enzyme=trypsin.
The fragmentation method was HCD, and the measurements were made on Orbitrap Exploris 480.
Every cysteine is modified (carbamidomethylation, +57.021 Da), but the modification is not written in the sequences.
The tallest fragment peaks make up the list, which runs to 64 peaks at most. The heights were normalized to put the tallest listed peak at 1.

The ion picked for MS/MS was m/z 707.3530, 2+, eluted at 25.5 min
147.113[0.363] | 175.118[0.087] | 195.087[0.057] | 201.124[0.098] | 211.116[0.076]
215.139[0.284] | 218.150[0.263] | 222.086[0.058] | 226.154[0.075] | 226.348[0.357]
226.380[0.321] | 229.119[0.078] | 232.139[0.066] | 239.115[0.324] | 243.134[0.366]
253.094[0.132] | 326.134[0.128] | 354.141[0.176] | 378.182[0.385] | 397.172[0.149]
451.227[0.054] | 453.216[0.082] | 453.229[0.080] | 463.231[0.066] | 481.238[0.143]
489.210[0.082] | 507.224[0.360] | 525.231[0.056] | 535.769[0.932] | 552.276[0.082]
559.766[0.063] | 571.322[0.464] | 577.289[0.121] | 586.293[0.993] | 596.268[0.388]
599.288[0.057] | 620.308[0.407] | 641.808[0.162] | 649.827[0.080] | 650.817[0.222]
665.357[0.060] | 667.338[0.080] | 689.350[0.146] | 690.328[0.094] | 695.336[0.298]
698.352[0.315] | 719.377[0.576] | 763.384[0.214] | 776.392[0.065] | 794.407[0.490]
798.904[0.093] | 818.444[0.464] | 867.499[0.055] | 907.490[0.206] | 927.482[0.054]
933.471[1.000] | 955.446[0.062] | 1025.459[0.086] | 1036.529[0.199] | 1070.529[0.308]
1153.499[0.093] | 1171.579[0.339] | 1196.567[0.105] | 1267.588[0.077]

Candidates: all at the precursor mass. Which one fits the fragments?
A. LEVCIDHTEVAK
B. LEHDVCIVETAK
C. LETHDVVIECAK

Answer C: LETHDVVIECAK. Looking at matched b and y ions, we get 8 for A, 8 for B and 21 for C.

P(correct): 0.99
Matched peaks:
147.113  y1
201.124  y2-NH3
215.139  a2
218.150  y2
239.115  internal TH
243.134  b2
253.094  internal HD
354.141  internal THD
378.182  y3
451.227  internal HDVV
463.231  b4-H2O
481.238  b4
489.210  y4-H2O
507.224  y4
535.769  y9 2+
577.289  y10-H2O 2+
586.293  y10 2+
596.268  b5
620.308  y5
641.808  y11-H2O 2+
650.817  y11 2+
667.338  a6
695.336  b6
698.352  p-H2O 2+
719.377  y6
776.392  b7-H2O
794.407  b7
818.444  y7
907.490  b8
933.471  y8
1036.529  b9
1070.529  y9
1171.579  y10
1196.567  b10